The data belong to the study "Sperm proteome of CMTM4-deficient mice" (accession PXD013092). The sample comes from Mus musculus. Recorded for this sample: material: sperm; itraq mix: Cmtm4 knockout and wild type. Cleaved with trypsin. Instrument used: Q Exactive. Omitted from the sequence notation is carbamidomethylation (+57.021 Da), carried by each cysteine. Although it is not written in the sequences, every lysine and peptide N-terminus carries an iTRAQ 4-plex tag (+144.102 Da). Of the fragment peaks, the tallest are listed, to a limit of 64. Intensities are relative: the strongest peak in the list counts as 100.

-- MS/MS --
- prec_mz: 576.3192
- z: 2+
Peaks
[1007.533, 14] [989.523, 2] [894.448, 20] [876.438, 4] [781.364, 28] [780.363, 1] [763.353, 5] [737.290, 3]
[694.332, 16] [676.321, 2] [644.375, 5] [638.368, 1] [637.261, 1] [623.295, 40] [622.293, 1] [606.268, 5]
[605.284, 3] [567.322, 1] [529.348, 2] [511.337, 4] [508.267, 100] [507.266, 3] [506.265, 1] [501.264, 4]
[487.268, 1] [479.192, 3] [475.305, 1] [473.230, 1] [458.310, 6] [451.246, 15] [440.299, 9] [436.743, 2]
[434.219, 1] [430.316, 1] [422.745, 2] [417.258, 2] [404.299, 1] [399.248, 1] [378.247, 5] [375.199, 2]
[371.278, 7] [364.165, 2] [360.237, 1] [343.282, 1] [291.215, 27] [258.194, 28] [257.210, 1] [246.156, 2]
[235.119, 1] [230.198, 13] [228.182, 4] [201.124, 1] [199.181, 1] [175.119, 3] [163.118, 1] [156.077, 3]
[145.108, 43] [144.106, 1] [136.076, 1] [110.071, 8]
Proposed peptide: IISAN[Deamidated]GCK
Probability correct: 99%
Modified residues: deamidation on N5
Chemical formula: C43[13C]6H86N12[15N]2O15S
Monoisotopic mass: 1150.6260 Da
Precursor error: -1.9 ppm
Bond coverage: 7 of 7
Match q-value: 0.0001
Species: Mus musculus
Stretches of unproven order: none
Identified fragments:
- 291.215: y1
- 451.246: y2
- 508.267: y3
- 623.295: y4
- 694.332: y5
- 781.364: y6
- 894.448: y7
- 258.194: b1
- 371.278: b2
- 458.310: b3
- 529.348: b4
- 644.375: b5
- 434.219: y2-NH3
- 605.284: y4-H2O
- 606.268: y4-NH3
- 763.353: y6-H2O
- 876.438: y7-H2O
- 440.299: b3-H2O
- 511.337: b4-H2O
- 230.198: a1
- 343.282: a2
- 430.316: a3
- 201.124: int IS
- 145.108: intact tag